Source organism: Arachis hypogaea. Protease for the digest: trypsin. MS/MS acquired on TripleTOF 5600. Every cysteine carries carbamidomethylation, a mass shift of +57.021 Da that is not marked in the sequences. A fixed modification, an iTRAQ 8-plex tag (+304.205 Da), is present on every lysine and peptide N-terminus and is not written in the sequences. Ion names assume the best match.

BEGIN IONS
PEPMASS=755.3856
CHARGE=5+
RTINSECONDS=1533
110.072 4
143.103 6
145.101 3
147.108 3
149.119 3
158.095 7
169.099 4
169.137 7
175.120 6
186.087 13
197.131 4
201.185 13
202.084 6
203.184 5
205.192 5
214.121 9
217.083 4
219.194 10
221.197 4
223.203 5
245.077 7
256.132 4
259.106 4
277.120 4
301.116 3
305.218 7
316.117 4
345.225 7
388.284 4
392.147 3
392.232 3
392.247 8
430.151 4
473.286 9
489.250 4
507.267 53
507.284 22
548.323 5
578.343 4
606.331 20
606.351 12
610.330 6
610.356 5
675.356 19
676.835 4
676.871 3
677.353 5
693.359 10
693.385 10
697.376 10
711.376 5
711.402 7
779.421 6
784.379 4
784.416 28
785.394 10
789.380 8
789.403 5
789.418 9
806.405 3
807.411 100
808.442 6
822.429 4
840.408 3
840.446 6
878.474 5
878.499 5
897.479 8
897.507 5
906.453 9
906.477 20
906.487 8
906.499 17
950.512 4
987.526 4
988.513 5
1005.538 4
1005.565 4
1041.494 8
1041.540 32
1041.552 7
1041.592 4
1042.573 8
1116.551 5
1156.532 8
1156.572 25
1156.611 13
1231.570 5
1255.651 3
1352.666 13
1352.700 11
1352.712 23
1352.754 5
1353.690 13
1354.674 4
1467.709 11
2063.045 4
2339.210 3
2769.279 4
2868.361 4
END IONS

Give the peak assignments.
175.120 y1 +R, 345.225 y3 +GI, 473.286 y4 +Q, 610.330 y5 +H, 697.376 y6 +S, 784.416 y7 +S, 897.479 y8 +I, 1041.540 y10 +GS, 1156.572 y11 +D, 1255.651 y12 +V, 1352.700 y13 +P, 1467.709 y14 +D, 950.512 y15^2 +K, 2063.045 y16 +Y, 2339.210 y18 +FE, 392.247 b1 +S, 507.267 b2 +D, 606.331 b3 +V, 693.359 b4 +S, 807.411 b5 +N, 906.487 b6 +V, 1005.565 b7 +V, 158.095 y1-NH3, 675.356 b4-H2O, 789.403 b5-H2O, 987.526 b7-H2O, 988.513 b7-NH3, 578.343 a3, 779.421 a5, 186.087 NA internal, 197.131 PV internal, 202.084 SN internal, 214.121 NV internal, 217.083 DE-CO internal, 245.077 DE internal, 259.106 EF-H2O internal, 277.120 EF internal, 301.116 NAD internal, 316.117 ADE internal, 392.147 DEF internal, 711.402 YKD internal, 840.446 EYKD internal, 110.072 immonium H

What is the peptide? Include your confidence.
{"SDVSNVVNADEFEYKDPVDGSISSHQGIR": "99%"}

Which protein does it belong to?
phosphoglucomutase (alpha-D-glucose-1,6-bisphosphate-dependent) (Ahy_A05g022320, A0A444Z2W0), residues 483 to 511.

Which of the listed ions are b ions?
b1, b2, b3, b4, b5, b6 and b7.